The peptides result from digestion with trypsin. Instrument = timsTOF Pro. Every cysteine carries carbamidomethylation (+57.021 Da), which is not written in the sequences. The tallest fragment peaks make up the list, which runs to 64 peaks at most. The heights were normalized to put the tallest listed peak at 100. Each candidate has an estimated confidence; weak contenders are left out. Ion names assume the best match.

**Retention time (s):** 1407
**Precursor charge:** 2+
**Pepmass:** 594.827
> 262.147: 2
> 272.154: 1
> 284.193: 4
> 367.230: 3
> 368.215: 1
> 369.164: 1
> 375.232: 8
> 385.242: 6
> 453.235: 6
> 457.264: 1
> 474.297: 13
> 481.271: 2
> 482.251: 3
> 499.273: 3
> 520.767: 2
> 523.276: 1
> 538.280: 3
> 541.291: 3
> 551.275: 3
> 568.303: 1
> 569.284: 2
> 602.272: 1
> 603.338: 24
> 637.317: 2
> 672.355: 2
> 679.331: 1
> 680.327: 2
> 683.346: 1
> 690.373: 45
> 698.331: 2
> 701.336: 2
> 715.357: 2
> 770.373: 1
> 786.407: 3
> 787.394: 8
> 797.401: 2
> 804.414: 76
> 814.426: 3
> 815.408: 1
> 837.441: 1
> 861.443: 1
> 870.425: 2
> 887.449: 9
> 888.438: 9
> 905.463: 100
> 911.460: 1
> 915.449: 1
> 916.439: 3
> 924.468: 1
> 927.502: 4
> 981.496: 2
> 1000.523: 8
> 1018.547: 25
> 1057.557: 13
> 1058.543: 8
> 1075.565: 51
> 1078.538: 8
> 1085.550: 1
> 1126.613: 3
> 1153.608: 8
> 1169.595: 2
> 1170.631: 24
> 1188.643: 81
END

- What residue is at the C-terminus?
  Arginine [R].

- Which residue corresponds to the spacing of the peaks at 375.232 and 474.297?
  Here the gap is 99.065, a match for valine (V) with its residue mass of 99.068.

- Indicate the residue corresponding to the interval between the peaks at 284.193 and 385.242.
  A gap of 101.049 fits threonine (T), residue mass 101.048.

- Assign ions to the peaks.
  262.147	y2 +SR
375.232	y3 +L
474.297	y4 +V
603.338	y5 +E
690.373	y6 +S
804.414	y7 +N
905.463	y8 +T
453.235	y8++
1018.547	y9 +L
1075.565	y10 +G
538.280	y10++
284.193	b3 +IGL
385.242	b4 +T
715.357	b7 +NSE
814.426	b8 +V
927.502	b9 +L
672.355	y6-H2O
786.407	y7-H2O
787.394	y7-NH3
887.449	y8-H2O
888.438	y8-NH3
1000.523	y9-H2O
1057.557	y10-H2O
1058.543	y10-NH3
367.230	b4-H2O
481.271	b5-H2O
482.251	b5-NH3
568.303	b6-H2O
569.284	b6-NH3
698.331	b7-NH3
797.401	b8-NH3
1188.643	precursor

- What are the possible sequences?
  IGLTNSEVLSR
Reliability: 99%

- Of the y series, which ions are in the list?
  y2, y3, y4, y5, y6, y7, y8, y9 and y10.